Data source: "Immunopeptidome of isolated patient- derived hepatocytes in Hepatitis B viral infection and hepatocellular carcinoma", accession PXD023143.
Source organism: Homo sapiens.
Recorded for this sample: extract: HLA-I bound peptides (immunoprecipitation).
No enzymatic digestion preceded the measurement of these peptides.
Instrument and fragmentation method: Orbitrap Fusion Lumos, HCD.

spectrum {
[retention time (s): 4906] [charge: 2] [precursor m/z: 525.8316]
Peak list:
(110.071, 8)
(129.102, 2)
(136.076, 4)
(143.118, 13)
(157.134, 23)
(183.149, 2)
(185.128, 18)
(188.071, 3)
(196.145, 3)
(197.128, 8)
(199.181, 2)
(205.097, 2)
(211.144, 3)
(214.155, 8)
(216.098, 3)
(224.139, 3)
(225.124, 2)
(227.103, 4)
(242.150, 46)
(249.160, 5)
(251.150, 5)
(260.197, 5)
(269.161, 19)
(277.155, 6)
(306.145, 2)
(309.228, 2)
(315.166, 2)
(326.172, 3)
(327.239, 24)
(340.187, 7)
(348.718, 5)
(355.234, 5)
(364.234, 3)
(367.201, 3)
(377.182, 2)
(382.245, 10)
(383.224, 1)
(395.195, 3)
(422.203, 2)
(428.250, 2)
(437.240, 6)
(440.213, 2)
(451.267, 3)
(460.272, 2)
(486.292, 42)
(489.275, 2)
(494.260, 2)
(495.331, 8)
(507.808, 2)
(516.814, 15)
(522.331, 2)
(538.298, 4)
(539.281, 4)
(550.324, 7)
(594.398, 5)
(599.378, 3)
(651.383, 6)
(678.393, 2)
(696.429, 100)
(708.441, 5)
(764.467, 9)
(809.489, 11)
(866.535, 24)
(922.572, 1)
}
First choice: ALGIPLPEIK, 0.99
Modifications: none | Calculated monoisotopic mass: 1049.6485 Da | Precursor error: +0.2 ppm | Matched intensity: 62% | Backbone bonds with an ion: 6 of 9 | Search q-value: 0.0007 | Organism: Homo sapiens | Measured neutral mass: 1049.649 Da | Residues whose order the peaks leave open: A1-L2, P7-E8, I9-K10
Interpreted peaks:
| m/z | ion |
|---|---|
| 129.102 | y1-H2O |
| 157.134 | a2 |
| 183.149 | int IP-CO |
| 185.128 | b2 |
| 211.144 | int IP |
| 214.155 | a3 |
| 224.139 | b3-H2O |
| 227.103 | int PE |
| 242.150 | b3 |
| 260.197 | y2 |
| 327.239 | a4 |
| 340.187 | int LPE |
| 348.718 | y6(2+) |
| 355.234 | b4 |
| 437.240 | int PLPE |
| 486.292 | y4 |
| 550.324 | int PLPEI |
| 599.378 | y5 |
| 696.429 | y6 |
| 866.535 | y8 |
Likely interfering peptide: QLTNVILHL [z=2] - y2 269.161, y3 382.245, y4 495.331, y5 594.398, y6 708.441, y7 809.489, y8 922.572